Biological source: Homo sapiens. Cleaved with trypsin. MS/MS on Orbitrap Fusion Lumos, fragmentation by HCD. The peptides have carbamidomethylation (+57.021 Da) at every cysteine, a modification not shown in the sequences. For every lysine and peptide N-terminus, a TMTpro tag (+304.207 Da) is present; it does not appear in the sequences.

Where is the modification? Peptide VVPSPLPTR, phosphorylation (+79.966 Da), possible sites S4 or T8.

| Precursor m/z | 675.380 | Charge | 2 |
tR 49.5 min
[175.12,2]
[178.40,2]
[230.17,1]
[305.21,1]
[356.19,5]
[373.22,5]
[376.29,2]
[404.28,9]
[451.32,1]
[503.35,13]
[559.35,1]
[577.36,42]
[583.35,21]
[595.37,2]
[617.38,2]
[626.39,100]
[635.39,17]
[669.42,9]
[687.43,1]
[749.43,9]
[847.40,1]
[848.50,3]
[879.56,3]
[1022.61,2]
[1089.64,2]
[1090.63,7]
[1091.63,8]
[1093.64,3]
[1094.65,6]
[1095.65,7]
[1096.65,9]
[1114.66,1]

The observation of y3+ at 373.22 and y5+ at 583.35 is consistent with S4 and inconsistent with T8. S4 carries the modification: VVPS(ph)PLPTR.

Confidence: firm, 99%
Annotated peaks: y1+ = 175.12; y3+ = 373.22; y5+ = 583.35; y7+ = 847.40; b1+ = 404.28; b2+ = 503.35; y3-NH3+ = 356.19; y7-H3PO4+ = 749.43; y8-H3PO4+ = 848.50; b4-H3PO4+ = 669.42; b6-H3PO4+ = 879.56; a1+ = 376.29; p-H3PO4++ = 626.39; intact tag = 305.21